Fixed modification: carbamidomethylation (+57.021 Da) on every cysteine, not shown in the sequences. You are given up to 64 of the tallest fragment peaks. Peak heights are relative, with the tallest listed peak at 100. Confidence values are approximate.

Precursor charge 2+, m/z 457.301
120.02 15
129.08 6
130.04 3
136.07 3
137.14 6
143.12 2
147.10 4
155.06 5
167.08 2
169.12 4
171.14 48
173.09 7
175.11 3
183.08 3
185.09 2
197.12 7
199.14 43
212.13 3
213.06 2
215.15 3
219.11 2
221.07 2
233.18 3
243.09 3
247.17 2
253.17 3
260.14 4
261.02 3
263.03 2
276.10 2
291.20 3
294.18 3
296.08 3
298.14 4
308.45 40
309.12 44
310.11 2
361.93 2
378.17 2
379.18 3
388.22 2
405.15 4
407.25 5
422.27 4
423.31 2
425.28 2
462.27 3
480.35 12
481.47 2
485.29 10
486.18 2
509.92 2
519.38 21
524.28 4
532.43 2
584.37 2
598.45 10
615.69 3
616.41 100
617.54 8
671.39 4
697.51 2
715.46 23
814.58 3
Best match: VVVPPLPGK(+8) (prob. 0.99)
Modified residues: a heavy SILAC label on K9
Intensity explained: 68%
Backbone bonds with an ion: 8 of 8
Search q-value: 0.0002
From protein: Sorting nexin-3 (SNX3, O60493)
Location: 87-95
Observed mass: 912.587 Da
Stretches of unproven order: none
Peak annotations: 155.06 [y1]; 212.13 [y2]; 309.12 [y3]; 422.27 [y4]; 519.38 [y5]; 616.41 [y6]; 308.45 [y6²⁺]; 715.46 [y7]; 814.58 [y8]; 199.14 [b2]; 298.14 [b3]; 137.14 [y1-H2O]; 291.20 [y3-H2O]; 598.45 [y6-H2O]; 171.14 [a2]; 617.54 [y6 13C]

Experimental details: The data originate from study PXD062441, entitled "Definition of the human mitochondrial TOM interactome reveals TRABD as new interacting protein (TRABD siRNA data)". This sample is of Homo sapiens origin. Experimental condition: strain: HEK293 Flp-In T-REx; material: whole cell lysate; medium: SILAC DMEM high glucose with 10% dialyzed FBS; time: 72 h after siRNA transfection; silac mix: TRABD siRNA versus non-targeting siRNA. Proteins were subjected to digestion with trypsin. Precursors were fragmented using HCD; instrument: Orbitrap Ascend. Fragment masses are of low resolution, good to about 0.5 m/z.